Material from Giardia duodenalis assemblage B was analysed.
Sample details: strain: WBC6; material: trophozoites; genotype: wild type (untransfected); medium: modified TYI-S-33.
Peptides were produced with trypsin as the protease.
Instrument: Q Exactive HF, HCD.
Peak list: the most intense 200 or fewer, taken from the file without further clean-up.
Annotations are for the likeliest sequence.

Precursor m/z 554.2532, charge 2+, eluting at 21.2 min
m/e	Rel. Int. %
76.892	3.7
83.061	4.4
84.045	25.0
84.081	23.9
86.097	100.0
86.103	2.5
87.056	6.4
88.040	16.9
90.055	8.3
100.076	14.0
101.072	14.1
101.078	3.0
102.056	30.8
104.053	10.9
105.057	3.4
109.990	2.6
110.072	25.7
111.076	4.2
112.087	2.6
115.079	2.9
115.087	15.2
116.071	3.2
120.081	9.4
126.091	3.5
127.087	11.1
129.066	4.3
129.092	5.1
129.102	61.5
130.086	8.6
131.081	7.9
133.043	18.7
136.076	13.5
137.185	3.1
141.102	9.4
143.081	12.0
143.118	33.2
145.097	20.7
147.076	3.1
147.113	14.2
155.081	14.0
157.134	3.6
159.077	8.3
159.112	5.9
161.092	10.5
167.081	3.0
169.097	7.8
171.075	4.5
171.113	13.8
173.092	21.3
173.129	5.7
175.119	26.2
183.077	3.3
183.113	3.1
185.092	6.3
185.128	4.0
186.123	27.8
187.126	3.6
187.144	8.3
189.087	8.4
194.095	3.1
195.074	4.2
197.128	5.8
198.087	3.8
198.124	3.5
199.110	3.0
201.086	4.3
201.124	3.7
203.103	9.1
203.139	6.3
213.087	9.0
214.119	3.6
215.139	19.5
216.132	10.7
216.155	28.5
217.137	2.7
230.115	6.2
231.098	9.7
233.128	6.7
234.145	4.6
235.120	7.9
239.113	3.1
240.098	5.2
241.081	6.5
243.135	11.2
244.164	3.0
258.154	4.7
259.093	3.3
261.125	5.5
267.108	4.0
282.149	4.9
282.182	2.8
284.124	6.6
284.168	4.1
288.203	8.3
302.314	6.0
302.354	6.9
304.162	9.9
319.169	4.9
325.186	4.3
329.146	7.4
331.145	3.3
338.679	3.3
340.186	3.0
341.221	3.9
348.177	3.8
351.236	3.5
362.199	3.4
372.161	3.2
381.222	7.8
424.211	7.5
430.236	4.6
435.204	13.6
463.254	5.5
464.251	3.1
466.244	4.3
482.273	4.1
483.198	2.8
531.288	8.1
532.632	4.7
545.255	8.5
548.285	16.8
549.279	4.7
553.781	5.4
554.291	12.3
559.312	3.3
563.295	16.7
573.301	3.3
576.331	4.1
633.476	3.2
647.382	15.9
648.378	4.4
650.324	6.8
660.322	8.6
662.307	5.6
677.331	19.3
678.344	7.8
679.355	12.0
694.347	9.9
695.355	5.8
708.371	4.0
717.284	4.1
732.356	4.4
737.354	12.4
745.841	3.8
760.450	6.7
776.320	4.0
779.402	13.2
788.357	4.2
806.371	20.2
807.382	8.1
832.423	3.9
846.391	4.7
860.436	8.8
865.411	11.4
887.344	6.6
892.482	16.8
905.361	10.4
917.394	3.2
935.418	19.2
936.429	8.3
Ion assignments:
- y1 +R, 175.119
- y2 +E, 304.162
- y3 +M, 435.204
- y4 +L, 548.285
- y5 +E, 677.331
- y6 +E, 806.371
- y7 +E, 935.418
- b2 +AT, 173.092
- y6-H2O, 788.357
- b2-H2O, 155.081
- b3-H2O, 284.124
- a2, 145.097
- immonium E-H2O, 84.045
- immonium L/I, 86.097
- immonium E, 102.056
- immonium M, 104.053
- immonium R-NH3, 112.087
- y6 M+1, 807.382
- y7 M+1, 936.429
ID: ATEEELMER
Est. probability: 99%
Molecular formula: C44H74N12O19S | Intensity explained: 26% | Bond coverage: 7 of 8 | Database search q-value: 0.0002 | Taxon: Giardia duodenalis | Observed mass: 1106.492 Da | Residues whose order the peaks leave open: A1-T2